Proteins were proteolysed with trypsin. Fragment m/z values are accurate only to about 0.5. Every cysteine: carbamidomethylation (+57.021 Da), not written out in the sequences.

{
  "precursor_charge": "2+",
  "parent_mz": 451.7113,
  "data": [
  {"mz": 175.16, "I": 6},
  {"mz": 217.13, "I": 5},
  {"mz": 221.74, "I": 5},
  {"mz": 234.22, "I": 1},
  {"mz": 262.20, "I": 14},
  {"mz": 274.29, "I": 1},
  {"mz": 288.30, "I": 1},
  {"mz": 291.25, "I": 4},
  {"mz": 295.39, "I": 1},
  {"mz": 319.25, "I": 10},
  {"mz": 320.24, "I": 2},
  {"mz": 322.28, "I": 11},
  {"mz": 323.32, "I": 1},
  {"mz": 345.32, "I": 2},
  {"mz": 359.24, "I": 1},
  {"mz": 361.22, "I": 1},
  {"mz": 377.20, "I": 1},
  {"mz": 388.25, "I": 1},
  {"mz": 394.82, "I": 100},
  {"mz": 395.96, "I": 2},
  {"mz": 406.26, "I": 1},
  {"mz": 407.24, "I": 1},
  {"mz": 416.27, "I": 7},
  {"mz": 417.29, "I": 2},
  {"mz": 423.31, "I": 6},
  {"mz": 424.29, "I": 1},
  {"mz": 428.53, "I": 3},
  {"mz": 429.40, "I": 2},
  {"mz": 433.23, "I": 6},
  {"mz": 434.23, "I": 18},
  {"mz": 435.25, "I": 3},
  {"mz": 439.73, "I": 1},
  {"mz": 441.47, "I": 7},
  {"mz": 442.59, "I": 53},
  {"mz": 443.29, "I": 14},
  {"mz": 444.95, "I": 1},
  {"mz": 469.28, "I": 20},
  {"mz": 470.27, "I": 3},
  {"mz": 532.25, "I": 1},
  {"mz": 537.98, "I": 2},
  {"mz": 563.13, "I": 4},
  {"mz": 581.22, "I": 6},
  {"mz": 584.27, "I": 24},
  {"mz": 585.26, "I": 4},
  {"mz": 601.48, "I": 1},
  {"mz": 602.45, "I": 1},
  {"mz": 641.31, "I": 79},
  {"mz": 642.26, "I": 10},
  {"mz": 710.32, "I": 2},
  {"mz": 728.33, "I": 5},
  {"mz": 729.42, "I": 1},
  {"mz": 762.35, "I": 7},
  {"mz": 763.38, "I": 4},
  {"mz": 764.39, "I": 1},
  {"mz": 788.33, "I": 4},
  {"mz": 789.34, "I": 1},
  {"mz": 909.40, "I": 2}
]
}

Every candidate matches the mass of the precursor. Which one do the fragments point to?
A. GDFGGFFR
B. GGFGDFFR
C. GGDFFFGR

B = GGFGDFFR. The counts of b and y ions that match are 9 for A, 13 for B and 6 for C.

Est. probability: 99%
Matched peaks: y1 175.16, y2 322.28, y3 469.28, y4 584.27, y5 641.31, y6 788.33, y6^2+ 394.82, y7^2+ 423.31, b3 262.20, b4 319.25, b5 434.23, b6 581.22, b7 728.33, b5-H2O 416.27, precursor-H2O^2+ 442.59, b5-H2O isotope 417.29, b5 isotope 435.25, y3 isotope 470.27, y4 isotope 585.26, y5 isotope 642.26, b7 isotope 729.42, y6 isotope 789.34